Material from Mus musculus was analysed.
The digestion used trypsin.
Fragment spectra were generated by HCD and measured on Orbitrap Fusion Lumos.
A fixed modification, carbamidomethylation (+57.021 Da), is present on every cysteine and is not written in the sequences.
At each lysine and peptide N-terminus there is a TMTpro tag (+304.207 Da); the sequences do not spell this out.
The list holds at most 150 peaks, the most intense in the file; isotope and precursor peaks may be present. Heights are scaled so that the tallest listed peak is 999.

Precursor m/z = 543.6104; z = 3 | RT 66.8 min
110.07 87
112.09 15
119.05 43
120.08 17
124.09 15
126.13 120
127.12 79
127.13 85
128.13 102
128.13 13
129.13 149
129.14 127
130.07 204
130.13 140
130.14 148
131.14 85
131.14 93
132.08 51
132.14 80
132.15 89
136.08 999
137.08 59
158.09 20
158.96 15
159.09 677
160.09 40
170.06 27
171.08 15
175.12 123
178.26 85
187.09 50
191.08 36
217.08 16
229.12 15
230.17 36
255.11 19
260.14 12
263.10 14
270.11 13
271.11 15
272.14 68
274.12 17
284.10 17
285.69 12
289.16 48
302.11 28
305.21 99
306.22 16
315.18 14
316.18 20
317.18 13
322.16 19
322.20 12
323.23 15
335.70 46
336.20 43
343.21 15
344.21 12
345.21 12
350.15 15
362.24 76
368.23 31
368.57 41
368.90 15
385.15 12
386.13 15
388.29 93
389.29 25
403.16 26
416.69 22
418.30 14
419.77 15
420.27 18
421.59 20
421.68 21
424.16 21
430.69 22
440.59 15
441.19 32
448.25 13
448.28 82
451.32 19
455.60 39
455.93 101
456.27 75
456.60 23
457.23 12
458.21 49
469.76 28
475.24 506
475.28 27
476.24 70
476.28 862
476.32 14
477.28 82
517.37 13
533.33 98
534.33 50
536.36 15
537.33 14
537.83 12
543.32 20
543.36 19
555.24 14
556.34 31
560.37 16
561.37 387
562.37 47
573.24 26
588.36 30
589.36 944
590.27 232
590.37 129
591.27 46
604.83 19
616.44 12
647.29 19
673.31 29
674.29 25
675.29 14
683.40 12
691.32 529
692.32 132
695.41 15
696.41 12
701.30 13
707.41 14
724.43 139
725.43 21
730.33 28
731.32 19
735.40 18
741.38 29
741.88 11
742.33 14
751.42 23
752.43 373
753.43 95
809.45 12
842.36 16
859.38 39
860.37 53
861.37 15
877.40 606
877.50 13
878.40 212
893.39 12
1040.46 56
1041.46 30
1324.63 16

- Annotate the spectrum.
  175.12 [y1 +R] | 289.16 [y2 +N] | 475.24 [y3 +W] | 590.27 [y4 +D] | 691.32 [y5 +T] | 877.40 [y6 +W] | 1040.46 [y7 +Y] | 362.24 [b1 +G] | 476.28 [b2 +N] | 589.36 [b3 +L] | 752.43 [b4 +Y] | 158.09 [y1-NH3] | 272.14 [y2-NH3] | 457.23 [y3-H2O] | 458.21 [y3-NH3] | 573.24 [y4-NH3] | 673.31 [y5-H2O] | 674.29 [y5-NH3] | 859.38 [y6-H2O] | 860.37 [y6-NH3] | 430.69 [y6-NH3 2+] | 735.40 [b4-NH3] | 448.28 [a2] | 561.37 [a3] | 724.43 [a4] | 217.08 [int TD] | 274.12 [int DW-CO] | 302.11 [int DW] | 322.16 [int YW-CO] | 350.15 [int YW] | 385.15 [int WTD-H2O] | 403.16 [int WTD] | 112.09 [immonium R-NH3] | 136.08 [immonium Y] | 159.09 [immonium W] | 305.21 [tag ion] | 126.13 [tag reporter] | 127.12 [tag reporter] | 127.13 [tag reporter] | 128.13 [tag reporter] | 128.13 [tag reporter] | 129.13 [tag reporter] | 129.14 [tag reporter] | 130.13 [tag reporter] | 130.14 [tag reporter] | 131.14 [tag reporter] | 131.14 [tag reporter] | 132.14 [tag reporter] | 132.15 [tag reporter] | 137.08 [immonium Y M+1] | 160.09 [immonium W M+1] | 306.22 [tag ion M+1] | 476.24 [y3 M+1] | 477.28 [b2 M+1] | 562.37 [a3 M+1] | 590.37 [b3 M+1] | 591.27 [y4 M+1] | 675.29 [y5-NH3 M+1] | 692.32 [y5 M+1] | 725.43 [a4 M+1] | 753.43 [b4 M+1] | 878.40 [y6 M+1] | 1041.46 [y7 M+1]

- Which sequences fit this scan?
  GNLYWTDWNR - 99%

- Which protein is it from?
  Nidogen-1 (Nid1, P10493), residues 1074 to 1083; it is shared, with other genes numbering 2.

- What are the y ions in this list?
  y1, y2, y3, y4, y5, y6 and y7.

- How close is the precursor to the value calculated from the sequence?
  The computed m/z is 543.6095; the error is therefore +1.6 ppm.